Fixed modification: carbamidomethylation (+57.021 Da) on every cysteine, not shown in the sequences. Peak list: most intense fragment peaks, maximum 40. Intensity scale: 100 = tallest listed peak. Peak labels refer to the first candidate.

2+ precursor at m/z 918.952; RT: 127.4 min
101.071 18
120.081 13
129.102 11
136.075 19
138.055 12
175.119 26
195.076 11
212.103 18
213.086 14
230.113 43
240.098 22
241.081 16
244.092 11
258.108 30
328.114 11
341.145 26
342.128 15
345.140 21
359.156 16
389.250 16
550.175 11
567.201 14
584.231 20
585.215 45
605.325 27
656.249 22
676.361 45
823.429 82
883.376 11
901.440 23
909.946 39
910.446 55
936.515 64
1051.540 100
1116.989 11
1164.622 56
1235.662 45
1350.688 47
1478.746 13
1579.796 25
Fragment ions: 175.12: y1 +R, 389.25: y3 +TL, 605.33: y5 +SE, 676.36: y6 +A, 823.43: y7 +F, 936.52: y8 +I, 1051.54: y9 +D, 1164.62: y10 +L, 1235.66: y11 +A, 1350.69: y12 +D, 1478.75: y13 +Q, 1579.80: y14 +T, 258.11: b2 +QE, 359.16: b3 +T, 240.10: b2-H2O, 241.08: b2-NH3, 341.15: b3-H2O, 342.13: b3-NH3, 584.23: b5-H2O, 585.22: b5-NH3, 656.25: b6-NH3, 883.38: b8-H2O, 101.07: a1, 230.11: a2, 909.95: precursor-H2O++, 910.45: precursor-NH3++, 244.09: int. QD, 345.14: int. TQD, 120.08: immonium F
Putative peptide: QETQDALDIFASETLR 99%
Modified residues: none | Formula: C78H125N21O30 | Species: Mus musculus | Order taken from the database: Q1-E2, S12-E13, T14-L15

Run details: Biological source: Mus musculus. Conditions of this sample: genotype: wild type; material: intestine; extract: integral membrane fraction (carbonate-extracted); time: adult. The digestion used trypsin.